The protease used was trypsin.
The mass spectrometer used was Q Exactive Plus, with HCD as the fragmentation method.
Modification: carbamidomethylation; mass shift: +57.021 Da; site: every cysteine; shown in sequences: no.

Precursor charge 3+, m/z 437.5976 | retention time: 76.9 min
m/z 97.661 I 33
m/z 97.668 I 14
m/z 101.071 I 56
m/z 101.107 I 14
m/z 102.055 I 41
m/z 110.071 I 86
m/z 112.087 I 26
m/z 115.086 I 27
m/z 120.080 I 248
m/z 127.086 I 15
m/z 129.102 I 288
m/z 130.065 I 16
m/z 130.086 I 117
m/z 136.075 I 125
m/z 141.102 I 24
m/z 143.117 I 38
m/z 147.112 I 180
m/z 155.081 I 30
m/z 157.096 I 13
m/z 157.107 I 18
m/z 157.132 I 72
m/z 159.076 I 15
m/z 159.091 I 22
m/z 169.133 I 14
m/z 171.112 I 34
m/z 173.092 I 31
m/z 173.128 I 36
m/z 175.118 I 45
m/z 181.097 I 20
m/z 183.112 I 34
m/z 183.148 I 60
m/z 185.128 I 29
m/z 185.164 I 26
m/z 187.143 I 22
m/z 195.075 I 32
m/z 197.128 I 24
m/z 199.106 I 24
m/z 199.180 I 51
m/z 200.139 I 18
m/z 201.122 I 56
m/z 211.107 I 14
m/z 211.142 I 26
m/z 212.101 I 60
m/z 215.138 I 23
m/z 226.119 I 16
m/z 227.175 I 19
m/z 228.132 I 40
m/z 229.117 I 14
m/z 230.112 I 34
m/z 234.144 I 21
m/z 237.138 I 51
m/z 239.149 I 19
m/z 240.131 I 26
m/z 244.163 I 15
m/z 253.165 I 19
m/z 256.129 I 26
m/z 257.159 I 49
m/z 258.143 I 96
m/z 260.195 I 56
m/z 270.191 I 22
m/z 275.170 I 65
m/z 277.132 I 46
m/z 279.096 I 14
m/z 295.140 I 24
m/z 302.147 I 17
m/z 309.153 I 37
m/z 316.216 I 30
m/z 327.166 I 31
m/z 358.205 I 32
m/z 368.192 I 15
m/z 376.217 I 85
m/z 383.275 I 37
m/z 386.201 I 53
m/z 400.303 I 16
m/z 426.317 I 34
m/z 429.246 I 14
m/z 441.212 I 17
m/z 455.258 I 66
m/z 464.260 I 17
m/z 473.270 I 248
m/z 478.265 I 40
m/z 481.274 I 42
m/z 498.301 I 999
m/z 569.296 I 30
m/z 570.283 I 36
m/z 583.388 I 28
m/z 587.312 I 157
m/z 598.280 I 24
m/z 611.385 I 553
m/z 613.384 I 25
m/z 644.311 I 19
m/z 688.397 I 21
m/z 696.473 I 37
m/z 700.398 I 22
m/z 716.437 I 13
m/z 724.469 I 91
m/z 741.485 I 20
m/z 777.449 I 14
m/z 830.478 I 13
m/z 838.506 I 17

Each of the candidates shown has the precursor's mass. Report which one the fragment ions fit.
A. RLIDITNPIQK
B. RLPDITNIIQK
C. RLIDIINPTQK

Result: C, RLIDIINPTQK. b and y ions with a match: 7 for A, 4 for B and 13 for C.

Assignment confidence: 99%
Ion assignments: 101.071 immonium Q | 101.107 immonium K | 112.087 immonium R-NH3 | 127.086 b2-NH3++ | 129.102 y1-H2O | 130.086 y1-NH3 | 147.112 y1 | 171.112 internal-PT-CO | 181.097 internal-PT-H2O | 199.106 internal-PT | 199.180 internal-LI-CO | 201.122 internal-ID-CO | 212.101 internal-NP | 227.175 internal-LI | 228.132 y4-H2O++ | 229.117 internal-ID | 230.112 internal-TQ | 237.138 y4++ | 253.165 b2-NH3 | 257.159 y2-H2O | 258.143 y2-NH3 | 270.191 b2 | 275.170 y2 | 309.153 internal-PTQ-H2O | 327.166 internal-PTQ | 358.205 y3-H2O | 376.217 y3 | 383.275 b3 | 455.258 y4-H2O | 473.270 y4 | 481.274 b4-NH3 | 498.301 b4 | 569.296 y5-H2O | 570.283 y5-NH3 | 583.388 a5 | 587.312 y5 | 611.385 b5 | 696.473 a6 | 700.398 y6 | 724.469 b6 | 838.506 b7